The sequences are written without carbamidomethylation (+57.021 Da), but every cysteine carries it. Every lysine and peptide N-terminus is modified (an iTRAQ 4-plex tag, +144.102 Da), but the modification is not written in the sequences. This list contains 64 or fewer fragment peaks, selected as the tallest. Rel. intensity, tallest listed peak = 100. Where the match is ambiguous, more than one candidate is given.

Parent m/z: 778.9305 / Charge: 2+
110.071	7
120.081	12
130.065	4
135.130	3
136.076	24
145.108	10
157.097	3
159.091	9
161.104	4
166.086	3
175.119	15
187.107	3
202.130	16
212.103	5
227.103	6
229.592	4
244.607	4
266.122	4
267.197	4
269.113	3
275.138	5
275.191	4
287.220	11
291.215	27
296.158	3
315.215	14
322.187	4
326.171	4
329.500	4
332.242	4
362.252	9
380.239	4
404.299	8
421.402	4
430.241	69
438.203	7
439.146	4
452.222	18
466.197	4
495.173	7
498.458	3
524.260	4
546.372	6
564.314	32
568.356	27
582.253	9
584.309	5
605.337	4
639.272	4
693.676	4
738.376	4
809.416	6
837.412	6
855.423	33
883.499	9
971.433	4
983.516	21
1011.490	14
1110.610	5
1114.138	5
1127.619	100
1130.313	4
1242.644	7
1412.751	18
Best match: GIDPFSLDALAK + a sodium ion in place of a proton (+21.982 Da) (site open) [fairly confident, 90%]
Source protein: T-complex protein 1 subunit zeta (Cct6a, P80317)
Taxon: Mus musculus
Observed mass: 1555.846 Da
Fragment matches: 291.215 y1, 362.252 y2, 546.372 y4, 883.499 y7, 1127.619 y9, 564.314 y9^2, 1242.644 y10, 202.130 b1, 315.215 b2, 430.241 b3, 1011.490 b8, 287.220 a2, 326.171 internal IDP, 582.253 internal PFSLD[Cation:Na], 120.081 F immonium, 145.108 tag ion

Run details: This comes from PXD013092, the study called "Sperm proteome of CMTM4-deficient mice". Origin (species): Mus musculus. Experimental condition: material: sperm; itraq mix: Cmtm4 knockout and wild type. The protease used was trypsin. MS instrument: Q Exactive.